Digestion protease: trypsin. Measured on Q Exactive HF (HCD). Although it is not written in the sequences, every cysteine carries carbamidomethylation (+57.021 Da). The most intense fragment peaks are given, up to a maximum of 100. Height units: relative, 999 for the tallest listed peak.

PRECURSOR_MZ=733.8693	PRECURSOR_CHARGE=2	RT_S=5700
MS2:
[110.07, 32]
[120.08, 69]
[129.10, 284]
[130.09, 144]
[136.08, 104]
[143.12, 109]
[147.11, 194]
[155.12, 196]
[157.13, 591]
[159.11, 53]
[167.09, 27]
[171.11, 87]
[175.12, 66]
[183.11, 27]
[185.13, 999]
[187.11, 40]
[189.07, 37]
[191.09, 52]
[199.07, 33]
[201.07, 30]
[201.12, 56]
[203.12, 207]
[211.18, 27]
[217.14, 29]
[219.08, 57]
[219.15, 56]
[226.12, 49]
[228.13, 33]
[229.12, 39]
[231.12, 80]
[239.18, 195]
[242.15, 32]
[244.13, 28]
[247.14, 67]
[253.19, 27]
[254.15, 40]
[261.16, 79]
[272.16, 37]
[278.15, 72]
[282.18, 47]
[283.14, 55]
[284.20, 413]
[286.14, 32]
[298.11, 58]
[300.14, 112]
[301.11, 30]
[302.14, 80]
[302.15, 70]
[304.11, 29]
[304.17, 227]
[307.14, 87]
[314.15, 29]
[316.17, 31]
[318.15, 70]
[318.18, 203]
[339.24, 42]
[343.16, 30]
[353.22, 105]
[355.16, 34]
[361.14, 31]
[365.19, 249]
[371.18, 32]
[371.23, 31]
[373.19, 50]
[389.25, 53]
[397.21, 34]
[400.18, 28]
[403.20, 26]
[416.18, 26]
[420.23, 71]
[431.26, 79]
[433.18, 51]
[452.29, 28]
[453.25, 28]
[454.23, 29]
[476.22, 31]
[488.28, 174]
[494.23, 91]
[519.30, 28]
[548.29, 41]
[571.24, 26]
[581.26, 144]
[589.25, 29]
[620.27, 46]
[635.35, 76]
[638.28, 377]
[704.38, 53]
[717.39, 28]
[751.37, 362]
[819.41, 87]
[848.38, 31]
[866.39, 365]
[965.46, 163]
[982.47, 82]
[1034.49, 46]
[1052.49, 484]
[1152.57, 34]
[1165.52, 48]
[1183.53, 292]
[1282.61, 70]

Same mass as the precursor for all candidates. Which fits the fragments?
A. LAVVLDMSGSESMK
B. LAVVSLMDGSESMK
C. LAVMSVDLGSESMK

The answer is C. For the b and y ions, the match counts are 10 for A, 10 for B and 14 for C.

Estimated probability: 0.99
Annotation: {"y(1)-H2O": 129.10, "y(1)-NH3": 130.09, "internal AV-CO": 143.12, "y(1)": 147.11, "a(2)": 157.13, "internal SV-CO": 159.11, "internal AV": 171.11, "b(2)": 185.13, "internal SV": 187.11, "internal MS-CO": 191.09, "internal MS-H2O": 201.07, "internal DL-CO": 201.12, "internal VM-CO": 203.12, "internal MS": 219.08, "internal DL": 229.12, "internal VM": 231.12, "y(2)": 278.15, "b(3)": 284.20, "internal DLG": 286.14, "internal VMS-H2O": 300.14, "internal SVD": 302.14, "internal AVM": 302.15, "internal SES": 304.11, "internal VMS": 318.15, "internal GSES": 361.14, "y(3)": 365.19, "internal MSVD": 433.18, "y(4)-H2O": 476.22, "y(4)": 494.23, "y(5)": 581.26, "y(6)-H2O": 620.27, "y(6)": 638.28, "y(7)": 751.37, "y(8)-H2O": 848.38, "y(8)": 866.39, "y(9)": 965.46, "y(10)-H2O": 1034.49, "y(10)": 1052.49, "y(11)-H2O": 1165.52, "y(11)": 1183.53, "y(12)": 1282.61}